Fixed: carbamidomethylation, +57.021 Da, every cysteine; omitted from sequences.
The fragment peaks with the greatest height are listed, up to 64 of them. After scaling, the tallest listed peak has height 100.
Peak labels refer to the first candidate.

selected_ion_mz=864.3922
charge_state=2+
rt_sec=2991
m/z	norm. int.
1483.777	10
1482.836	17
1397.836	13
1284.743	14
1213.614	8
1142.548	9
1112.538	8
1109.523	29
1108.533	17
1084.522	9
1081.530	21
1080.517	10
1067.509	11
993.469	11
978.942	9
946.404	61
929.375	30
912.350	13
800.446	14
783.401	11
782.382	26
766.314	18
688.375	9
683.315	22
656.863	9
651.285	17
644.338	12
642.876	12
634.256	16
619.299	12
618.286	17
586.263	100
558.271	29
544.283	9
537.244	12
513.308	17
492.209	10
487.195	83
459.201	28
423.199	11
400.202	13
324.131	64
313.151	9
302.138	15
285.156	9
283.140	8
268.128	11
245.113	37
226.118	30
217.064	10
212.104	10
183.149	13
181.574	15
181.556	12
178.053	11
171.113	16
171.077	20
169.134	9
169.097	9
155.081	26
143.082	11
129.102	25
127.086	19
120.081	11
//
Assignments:
946.404 y9
324.131 b3 +ADH
487.195 b4 +Y
586.263 b5 +V
683.315 b6 +P
782.382 b7 +V
929.375 y9-NH3
459.201 a4
558.271 a5
212.104 int PGG
400.202 int HYV
423.199 int PGGPN
537.244 int PGGPNN
Best candidate: ADHYVPVPGGPNNNNY
Estimated probability: 0.90
Not ruled out: none in contention
Mass error: -0.1 ppm
Share of listed intensity explained: 41%
Backbone bonds with an ion: 5 of 15
Cleavage: one end was not made by the enzyme

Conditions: The sample analysed here came from Homo sapiens. Protease for the digest: chymotrypsin. Note that the data were acquired on Orbitrap Eclipse with HCD fragmentation.